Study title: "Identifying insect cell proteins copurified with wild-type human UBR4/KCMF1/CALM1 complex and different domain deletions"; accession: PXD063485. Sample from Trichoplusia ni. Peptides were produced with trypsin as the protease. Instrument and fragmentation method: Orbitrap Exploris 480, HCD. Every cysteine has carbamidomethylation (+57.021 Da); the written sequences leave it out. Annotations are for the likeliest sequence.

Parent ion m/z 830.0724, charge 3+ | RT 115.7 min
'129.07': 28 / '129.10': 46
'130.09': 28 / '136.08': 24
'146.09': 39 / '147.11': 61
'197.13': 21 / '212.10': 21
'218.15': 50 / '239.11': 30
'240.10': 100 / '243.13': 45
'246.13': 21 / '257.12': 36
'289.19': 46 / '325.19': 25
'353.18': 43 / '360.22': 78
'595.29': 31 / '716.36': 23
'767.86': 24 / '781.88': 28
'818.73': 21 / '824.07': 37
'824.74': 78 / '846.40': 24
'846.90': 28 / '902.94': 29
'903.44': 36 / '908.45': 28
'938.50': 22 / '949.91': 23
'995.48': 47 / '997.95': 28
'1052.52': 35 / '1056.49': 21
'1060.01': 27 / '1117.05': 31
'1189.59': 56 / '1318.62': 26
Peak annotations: y1 147.11, y2 218.15, y3 289.19, y4 360.22, y10 1052.52, y11 1189.59, y11++ 595.29, y12 1318.62, y13++ 716.36, y14++ 781.88, y15++ 846.40, y16++ 902.94, y18++ 995.48, y19++ 1060.01, b2 257.12, y1-H2O 129.10, y1-NH3 130.09, b2-H2O 239.11, b2-NH3 240.10, b3-NH3 353.18, b8-H2O 908.45, b16-H2O++ 949.91, b18-NH3++ 1056.49, prec-H2O+++ 824.07, internal LE 243.13, immonium Y 136.08, y15++ iso1 846.90, y16++ iso1 903.44
Likeliest peptide: QQLEGQLEMLEHDYDSLVAAAK, very high
Modifications: none
Precursor error: +0.1 ppm
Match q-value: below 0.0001
Protein match: Spectrin beta chain, non-erythrocytic 1 isoform X1 (LOC113507246, A0A7E5WZP3)
Position in protein: 615-636
Protein's organism: Trichoplusia ni
Measured neutral mass: 2487.195 Da
Residues the ladder does not order: G5-Q6, D13-V18